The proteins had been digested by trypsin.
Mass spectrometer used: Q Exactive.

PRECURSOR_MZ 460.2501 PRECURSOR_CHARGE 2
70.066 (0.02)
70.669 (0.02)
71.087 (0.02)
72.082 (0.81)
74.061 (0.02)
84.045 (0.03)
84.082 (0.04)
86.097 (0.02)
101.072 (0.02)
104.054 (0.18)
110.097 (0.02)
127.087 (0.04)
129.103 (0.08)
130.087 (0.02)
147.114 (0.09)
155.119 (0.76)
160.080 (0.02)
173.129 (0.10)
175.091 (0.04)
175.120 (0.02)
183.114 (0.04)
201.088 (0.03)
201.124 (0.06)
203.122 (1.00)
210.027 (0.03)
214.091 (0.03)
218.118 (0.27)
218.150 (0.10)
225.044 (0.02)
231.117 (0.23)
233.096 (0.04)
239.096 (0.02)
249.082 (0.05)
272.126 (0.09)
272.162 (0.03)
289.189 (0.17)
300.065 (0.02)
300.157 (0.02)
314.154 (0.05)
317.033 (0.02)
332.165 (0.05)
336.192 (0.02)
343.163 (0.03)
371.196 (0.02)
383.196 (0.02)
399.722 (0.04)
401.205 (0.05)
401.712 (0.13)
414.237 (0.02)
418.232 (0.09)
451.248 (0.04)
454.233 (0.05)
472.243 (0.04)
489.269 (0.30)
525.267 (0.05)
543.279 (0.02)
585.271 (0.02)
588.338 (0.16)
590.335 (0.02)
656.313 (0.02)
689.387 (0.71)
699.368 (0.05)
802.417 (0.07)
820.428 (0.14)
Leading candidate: VMTVAEAAK
Match probability: 99%
Monoisotopic mass: 918.4845 Da
Precursor mass error: +1.3 ppm
Intensity explained: 72%
Neutral mass: 918.486 Da
Order taken from the database: none
Matched peaks: 203.12 = a2, 72.08 = imm V, 689.39 = y7, 489.27 = y5, 231.12 = b2, 104.05 = imm M, 289.19 = y3, 588.34 = y6, 820.43 = y8, 401.71 = y8-H2O++, 218.15 = y2, 147.11 = y1, 418.23 = y4, 272.13 = AEA internal, 129.10 = y1-H2O, 802.42 = y8-H2O, 201.12 = y2-NH3, 314.15 = b3-H2O, 332.17 = b3, 401.21 = y4-NH3, 84.08 = imm K-NH3, 451.25 = precursor-H2O++, 472.24 = y5-NH3, 233.10 = MT internal, 201.09 = AE internal, 272.16 = y3-NH3, 84.05 = imm E-H2O, 343.16 = AEAA internal, 130.09 = y1-NH3, 74.06 = imm T, 300.16 = VAE internal, 336.19 = y7-H2O++, 371.20 = VAEA internal